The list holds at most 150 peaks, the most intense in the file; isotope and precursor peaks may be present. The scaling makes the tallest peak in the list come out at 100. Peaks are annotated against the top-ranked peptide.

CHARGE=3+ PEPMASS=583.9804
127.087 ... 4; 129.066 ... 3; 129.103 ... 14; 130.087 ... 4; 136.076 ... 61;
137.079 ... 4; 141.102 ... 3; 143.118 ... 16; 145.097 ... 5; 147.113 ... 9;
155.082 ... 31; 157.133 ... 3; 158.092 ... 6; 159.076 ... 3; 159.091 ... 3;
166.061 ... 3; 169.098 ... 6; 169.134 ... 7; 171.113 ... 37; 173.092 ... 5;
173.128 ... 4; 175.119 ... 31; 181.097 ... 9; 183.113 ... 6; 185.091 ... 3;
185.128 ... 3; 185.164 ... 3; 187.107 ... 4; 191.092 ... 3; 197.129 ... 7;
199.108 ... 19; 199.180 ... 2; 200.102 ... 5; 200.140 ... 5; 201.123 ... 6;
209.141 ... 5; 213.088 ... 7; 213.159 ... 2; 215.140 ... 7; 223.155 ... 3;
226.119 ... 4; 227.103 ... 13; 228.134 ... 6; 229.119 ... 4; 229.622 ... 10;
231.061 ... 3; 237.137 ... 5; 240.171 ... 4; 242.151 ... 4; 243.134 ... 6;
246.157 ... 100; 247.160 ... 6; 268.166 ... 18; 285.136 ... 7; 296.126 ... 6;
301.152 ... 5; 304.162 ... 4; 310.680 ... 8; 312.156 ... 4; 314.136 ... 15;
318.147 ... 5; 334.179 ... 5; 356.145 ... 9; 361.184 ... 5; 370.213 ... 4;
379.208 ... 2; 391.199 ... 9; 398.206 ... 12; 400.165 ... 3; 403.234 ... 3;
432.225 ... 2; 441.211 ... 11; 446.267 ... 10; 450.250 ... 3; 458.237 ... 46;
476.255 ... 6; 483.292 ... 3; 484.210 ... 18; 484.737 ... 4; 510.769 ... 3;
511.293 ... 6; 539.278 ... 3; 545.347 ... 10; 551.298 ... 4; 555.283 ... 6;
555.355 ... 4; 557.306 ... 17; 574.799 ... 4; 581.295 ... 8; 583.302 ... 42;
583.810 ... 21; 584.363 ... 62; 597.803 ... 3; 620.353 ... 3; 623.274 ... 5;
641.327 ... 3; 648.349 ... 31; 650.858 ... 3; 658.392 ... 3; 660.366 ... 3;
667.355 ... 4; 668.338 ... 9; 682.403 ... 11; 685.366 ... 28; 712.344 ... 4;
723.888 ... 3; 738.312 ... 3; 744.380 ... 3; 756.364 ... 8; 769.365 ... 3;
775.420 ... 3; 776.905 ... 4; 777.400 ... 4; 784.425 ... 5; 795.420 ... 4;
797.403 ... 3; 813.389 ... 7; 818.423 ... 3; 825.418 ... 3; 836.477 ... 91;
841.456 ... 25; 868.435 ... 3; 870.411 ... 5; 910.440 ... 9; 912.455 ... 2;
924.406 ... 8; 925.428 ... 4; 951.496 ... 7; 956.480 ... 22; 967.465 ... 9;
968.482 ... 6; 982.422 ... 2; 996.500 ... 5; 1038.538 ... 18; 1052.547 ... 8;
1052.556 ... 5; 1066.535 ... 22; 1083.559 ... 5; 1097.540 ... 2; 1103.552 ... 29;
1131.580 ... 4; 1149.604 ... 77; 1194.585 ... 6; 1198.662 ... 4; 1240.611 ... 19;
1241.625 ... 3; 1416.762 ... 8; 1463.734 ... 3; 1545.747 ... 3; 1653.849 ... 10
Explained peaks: 175.119 -> y1 +R | 446.267 -> y4 +IAS | 545.347 -> y5 +V | 682.403 -> y6 +H | 370.213 -> y7²⁺ +G | 836.477 -> y8 +P | 951.496 -> y9 +D | 476.255 -> y9²⁺ | 1052.547 -> y10 +T | 1149.604 -> y11 +P | 660.366 -> y13²⁺ +GL | 1416.762 -> y14 +P | 171.113 -> b2 +VA | 334.179 -> b3 +Y | 158.092 -> y1-NH3 | 1131.580 -> y11-H2O | 143.118 -> a2 | 268.166 -> internal PGL | 296.126 -> internal PTD-H2O | 314.136 -> internal PTD | 318.147 -> internal YPG | 581.295 -> internal PGLPTD | 136.076 -> imm. Y | 137.079 -> imm. Y isotope
Matches:
1. VAYPGLPTDPGHVIASR | confident
Mods: none | Molecular formula: C79H124N22O23 | Theoretical neutral mass: 1748.9210 Da | Mass error: -0.9 ppm | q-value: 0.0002 | Measured neutral mass: 1748.919 Da

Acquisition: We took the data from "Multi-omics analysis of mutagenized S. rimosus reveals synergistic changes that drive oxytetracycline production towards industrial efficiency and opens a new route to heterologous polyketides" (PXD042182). The analysed material came from Streptomyces rimosus subsp. rimosus. Recorded for this sample: material: cells. Protein digestion was performed with trypsin. Which instrument? Q Exactive HF. The peak lists were processed by MaxQuant, which moves fragments of known charge to their 1+ m/z.